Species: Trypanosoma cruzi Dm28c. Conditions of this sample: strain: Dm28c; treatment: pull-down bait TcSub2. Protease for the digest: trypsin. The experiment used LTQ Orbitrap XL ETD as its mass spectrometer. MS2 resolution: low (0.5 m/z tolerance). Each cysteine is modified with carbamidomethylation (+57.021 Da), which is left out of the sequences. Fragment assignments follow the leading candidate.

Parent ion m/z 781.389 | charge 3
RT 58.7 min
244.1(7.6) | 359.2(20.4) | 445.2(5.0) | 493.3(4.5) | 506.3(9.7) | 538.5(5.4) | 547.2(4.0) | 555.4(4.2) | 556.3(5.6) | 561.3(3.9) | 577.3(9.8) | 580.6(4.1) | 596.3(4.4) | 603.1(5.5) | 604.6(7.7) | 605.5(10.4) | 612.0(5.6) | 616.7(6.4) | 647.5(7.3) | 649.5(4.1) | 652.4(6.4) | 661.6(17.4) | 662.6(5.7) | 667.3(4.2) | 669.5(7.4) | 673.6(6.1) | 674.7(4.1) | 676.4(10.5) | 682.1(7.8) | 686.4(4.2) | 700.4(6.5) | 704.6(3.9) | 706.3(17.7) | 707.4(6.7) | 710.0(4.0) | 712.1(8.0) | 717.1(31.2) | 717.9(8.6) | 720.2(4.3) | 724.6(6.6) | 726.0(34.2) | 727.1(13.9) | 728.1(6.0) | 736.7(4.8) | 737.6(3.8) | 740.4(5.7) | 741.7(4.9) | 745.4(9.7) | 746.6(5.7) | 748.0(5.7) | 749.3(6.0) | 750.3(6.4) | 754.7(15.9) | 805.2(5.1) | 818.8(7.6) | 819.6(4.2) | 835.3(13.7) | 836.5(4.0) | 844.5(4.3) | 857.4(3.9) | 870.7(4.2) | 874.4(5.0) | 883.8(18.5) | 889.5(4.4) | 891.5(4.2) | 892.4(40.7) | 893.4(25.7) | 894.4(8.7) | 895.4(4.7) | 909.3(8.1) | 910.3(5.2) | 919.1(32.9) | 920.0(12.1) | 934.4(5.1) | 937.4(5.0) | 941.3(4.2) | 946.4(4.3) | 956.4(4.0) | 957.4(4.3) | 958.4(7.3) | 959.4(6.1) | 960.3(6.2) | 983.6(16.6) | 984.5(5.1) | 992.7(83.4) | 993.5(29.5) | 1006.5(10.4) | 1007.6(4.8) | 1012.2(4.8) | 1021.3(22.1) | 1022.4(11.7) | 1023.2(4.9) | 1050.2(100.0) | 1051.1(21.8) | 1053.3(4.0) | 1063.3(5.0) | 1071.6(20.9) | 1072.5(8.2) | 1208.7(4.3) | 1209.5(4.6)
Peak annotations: y2 +PK = 244.1, y3 +D = 359.2, y4 +F = 506.3, y5 +A = 577.3, y6 +E = 706.3, y7 +E = 835.3, y8 +G = 892.4, y9 +E = 1021.3, y20^2+ = 1071.6, b6 = 556.3, b10 = 1006.5, b12 +SD = 1208.7, b13^2+ +L = 661.6, b14^2+ +E = 726.0, b15^2+ +G = 754.7, b17^2+ +EE = 883.8, b18^2+ +A = 919.1, b19^2+ +F = 992.7, b20^2+ +D = 1050.2, b15-H2O^2+ = 745.4, b19-H2O^2+ = 983.6, y6 iso1 = 707.4, y7 iso1 = 836.5, y9 iso1 = 1022.4
Plausible peptides:
1) VTGAQVVHTLSDLEGEEAFDPK: 0.99
Modifications: none; Monoisotopic mass: 2341.1438 Da; Cleavages seen: 12 of 21; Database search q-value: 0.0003; From protein: T-complex protein 1 subunit alpha (C4B63_20g172, A0A2V2VHS0); Location: 326-347; Species: Trypanosoma cruzi; Measured neutral mass: 2341.145 Da